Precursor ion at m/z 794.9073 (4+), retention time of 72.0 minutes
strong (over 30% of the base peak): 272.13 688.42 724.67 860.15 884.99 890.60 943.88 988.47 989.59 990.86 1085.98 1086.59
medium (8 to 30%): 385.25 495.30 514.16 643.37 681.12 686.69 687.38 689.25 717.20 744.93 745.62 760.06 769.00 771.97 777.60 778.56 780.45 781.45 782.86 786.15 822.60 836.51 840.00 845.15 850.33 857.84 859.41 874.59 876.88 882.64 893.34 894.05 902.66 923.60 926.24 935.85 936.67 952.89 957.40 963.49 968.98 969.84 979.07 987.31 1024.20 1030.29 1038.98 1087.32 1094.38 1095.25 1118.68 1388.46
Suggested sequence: [TMT6plex]-VM[Oxidation]VDSLVEQEIQTSVATLDETEELPR
Confidence: probable, 90%
Runners-up: none
Mods: a TMT 6/10/11-plex tag on the N-terminus and oxidation on M2
Explained intensity: 37%
Precursor neutral mass: 3175.600 Da
Ion assignments:
mz,ion
943.88,b15-H2O²⁺
988.47,y8
688.42,b10²⁺
272.13,y2
890.60,b6
514.16,y4
845.15,y15²⁺
1038.98,b17²⁺
894.05,b14-H2O²⁺
1095.25,b18²⁺
859.41,b13²⁺
385.25,y3
777.60,b5
1030.29,y18²⁺
952.89,b15²⁺
643.37,y5
979.07,b16-H2O²⁺
1118.68,b8

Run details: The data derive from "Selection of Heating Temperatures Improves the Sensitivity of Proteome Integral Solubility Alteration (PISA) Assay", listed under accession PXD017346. Sample from Homo sapiens. Sample conditions: material: cell line lysate. Proteins were cut into peptides with trypsin. Precursors were fragmented using CID; instrument: Orbitrap Fusion. MS2 resolution: low (0.5 m/z tolerance).